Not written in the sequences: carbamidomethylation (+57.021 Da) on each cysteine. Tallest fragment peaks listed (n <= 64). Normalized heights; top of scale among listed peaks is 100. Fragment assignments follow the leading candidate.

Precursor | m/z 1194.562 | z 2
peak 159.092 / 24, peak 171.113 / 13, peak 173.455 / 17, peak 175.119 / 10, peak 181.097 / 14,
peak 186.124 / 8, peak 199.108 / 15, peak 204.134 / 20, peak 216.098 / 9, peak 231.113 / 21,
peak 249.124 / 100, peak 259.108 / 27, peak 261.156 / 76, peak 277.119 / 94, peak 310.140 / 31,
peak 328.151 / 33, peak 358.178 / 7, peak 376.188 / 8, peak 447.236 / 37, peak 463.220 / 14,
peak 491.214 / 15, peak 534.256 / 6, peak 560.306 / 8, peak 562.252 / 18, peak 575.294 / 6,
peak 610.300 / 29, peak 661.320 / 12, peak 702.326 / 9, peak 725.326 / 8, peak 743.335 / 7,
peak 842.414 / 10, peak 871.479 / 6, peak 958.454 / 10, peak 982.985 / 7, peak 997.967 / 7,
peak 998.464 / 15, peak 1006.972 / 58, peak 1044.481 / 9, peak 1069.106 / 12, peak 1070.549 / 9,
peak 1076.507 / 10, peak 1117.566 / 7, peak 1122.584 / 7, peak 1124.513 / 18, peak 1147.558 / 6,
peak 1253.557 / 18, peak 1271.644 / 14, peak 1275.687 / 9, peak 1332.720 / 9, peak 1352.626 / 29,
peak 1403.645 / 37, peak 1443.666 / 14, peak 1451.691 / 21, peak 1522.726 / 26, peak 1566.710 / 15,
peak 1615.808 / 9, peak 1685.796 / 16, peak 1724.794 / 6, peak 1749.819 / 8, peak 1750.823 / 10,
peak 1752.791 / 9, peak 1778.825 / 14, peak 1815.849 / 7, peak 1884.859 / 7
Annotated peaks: 204.134 -> y2, 261.156 -> y3, 447.236 -> y4, 610.300 -> y5, 725.326 -> y6, 1124.513 -> y9, 1253.557 -> y10, 1352.626 -> y11, 1451.691 -> y12, 1522.726 -> y13, 1685.796 -> y14, 958.454 -> y16²⁺, 1006.972 -> y17²⁺, 277.119 -> b2, 376.188 -> b3, 1778.825 -> b15, 186.124 -> y2-H2O, 997.967 -> y17-H2O²⁺, 998.464 -> y17-NH3²⁺, 259.108 -> b2-H2O, 358.178 -> b3-H2O, 1117.566 -> b10-H2O, 249.124 -> a2, 1750.823 -> a15, 171.113 -> int. AV, 181.097 -> int. PT-H2O, 199.108 -> int. PT, 310.140 -> int. PTE-H2O, 328.151 -> int. PTE, 463.220 -> int. EYAV, 491.214 -> int. PTEY, 562.252 -> int. PTEYA, 661.320 -> int. PTEYAV, 159.092 -> Imm-W
Peptide: EFVPTEYAVVERNEDYWGGK
Probability correct: 99%
Molecular formula: C109H154N26O35
Calculated monoisotopic mass: 2387.1070 Da
Backbone bonds with an ion: 14 of 19
Protein: ABC transporter, substrate-binding protein, family 5 (HMPREF0397_1636, D5REK1)
Protein positions: 199-218
Species: Fusobacterium nucleatum
Neutral mass: 2387.109 Da

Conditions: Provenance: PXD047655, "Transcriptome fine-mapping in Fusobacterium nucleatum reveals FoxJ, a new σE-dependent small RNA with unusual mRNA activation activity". The origin of the sample is Fusobacterium nucleatum subsp. nucleatum ATCC 23726. Recorded for this sample: strain: ATCC 23726; material: cells; genome: NZ_CP028109.1. Protease for the digest: trypsin. The instrument was Orbitrap Fusion, and the fragmentation method was HCD.